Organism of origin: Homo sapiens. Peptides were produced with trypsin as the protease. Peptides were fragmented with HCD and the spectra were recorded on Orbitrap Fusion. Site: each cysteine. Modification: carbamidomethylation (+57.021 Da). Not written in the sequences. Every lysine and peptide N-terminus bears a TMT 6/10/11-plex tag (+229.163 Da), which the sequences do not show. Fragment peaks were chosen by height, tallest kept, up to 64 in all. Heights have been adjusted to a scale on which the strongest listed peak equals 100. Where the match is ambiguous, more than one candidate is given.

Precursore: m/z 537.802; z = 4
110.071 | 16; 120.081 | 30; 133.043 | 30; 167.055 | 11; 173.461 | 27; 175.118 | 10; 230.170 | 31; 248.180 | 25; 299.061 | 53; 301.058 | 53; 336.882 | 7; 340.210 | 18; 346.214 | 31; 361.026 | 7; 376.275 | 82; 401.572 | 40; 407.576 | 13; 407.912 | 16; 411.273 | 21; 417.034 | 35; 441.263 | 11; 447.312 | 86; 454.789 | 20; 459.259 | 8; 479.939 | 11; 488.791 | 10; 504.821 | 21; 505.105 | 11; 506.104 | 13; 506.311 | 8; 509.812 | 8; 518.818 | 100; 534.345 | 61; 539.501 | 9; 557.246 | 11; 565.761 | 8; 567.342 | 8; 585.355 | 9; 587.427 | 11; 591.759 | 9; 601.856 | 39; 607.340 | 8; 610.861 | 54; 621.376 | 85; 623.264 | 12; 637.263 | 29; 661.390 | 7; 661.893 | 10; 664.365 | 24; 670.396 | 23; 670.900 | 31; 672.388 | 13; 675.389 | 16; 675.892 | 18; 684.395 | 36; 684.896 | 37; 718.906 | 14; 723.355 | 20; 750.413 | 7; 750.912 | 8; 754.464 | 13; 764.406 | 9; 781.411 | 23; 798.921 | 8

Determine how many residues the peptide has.
Length: 13 residues.

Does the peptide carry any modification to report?
No modifications to list.

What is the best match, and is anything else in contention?
KPHSQPSFCSSAK (secure)

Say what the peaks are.
376.28: y1 | 447.31: y2 | 534.35: y3 | 621.38: y4 | 781.41: y5 | 587.43: b1 | 411.27: b3(2+) | 454.79: b4(2+) | 518.82: b5(2+) | 346.21: b5(3+) | 567.34: b6(2+) | 610.86: b7(2+) | 407.58: b7(3+) | 684.40: b8(2+) | 764.41: b9(2+) | 509.81: b5-H2O(2+) | 601.86: b7-H2O(2+) | 675.39: b8-H2O(2+) | 798.92: b10-H2O(2+) | 110.07: immonium H | 120.08: immonium F | 133.04: immonium C(cam) | 230.17: intact tag | 407.91: b7(3+)+i | 675.89: b8-H2O(2+)+i | 684.90: b8(2+)+i